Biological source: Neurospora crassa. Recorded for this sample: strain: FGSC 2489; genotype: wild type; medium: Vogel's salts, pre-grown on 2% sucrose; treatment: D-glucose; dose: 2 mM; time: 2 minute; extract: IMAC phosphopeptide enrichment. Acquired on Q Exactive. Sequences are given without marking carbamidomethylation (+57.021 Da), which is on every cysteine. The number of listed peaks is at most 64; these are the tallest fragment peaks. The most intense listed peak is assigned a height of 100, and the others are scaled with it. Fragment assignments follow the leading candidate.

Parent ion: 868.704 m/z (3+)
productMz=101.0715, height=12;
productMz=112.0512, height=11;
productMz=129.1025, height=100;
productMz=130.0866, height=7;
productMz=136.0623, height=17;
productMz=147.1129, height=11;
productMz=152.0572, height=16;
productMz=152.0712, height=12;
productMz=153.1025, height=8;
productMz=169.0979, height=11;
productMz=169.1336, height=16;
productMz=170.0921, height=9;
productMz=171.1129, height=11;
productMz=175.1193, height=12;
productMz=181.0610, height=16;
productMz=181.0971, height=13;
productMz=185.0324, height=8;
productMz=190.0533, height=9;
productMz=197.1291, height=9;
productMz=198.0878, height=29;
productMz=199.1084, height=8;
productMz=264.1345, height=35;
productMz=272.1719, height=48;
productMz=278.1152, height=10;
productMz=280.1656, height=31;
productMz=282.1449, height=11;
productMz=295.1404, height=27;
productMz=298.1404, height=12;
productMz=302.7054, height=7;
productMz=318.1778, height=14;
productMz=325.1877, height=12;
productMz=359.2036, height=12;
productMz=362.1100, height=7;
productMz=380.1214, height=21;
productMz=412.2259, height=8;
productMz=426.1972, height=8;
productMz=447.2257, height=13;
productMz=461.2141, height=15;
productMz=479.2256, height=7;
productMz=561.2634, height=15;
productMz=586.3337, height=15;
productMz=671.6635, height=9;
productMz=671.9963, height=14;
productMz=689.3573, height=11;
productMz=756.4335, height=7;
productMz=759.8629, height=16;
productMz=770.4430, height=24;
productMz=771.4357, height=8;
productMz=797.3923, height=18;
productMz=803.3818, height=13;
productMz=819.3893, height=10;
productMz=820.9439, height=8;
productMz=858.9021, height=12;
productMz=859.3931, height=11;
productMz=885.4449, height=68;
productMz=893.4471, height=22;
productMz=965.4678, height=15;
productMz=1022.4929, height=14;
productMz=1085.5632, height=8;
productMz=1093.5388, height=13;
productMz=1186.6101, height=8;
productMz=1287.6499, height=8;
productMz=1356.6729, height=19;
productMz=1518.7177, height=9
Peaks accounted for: 147.11 is y1 +K, 318.18 is y3 +GN, 447.23 is y4 +E, 561.26 is y5 +N, 689.36 is y6 +K, 893.45 is y8 +GF, 1022.49 is y9 +E, 1093.54 is y10 +A, 1518.72 is y14, 759.86 is y14 2+, 803.38 is y15 2+ +S, 965.47 is y18 2+ +PVQ, 129.10 is y1-H2O, 130.09 is y1-NH3, 858.90 is y16-NH3 2+, 198.09 is b2-H3PO4, 295.14 is b3-H3PO4, 298.14 is PAE internal, 325.19 is PVQ internal, 362.11 is PTT[Phospho]-H2O internal, 380.12 is PTT[Phospho] internal, 412.23 is PVQS internal, 426.20 is PAEQ internal, 101.07 is immonium Q, 859.39 is y16-NH3 2+ isotope
Call: S[Phospho]QPTT[Phospho]PVQSPAEQAEGFKNEGNK (moderate) or S[Phospho]QPT[Phospho]TPVQSPAEQAEGFKNEGNK (very low)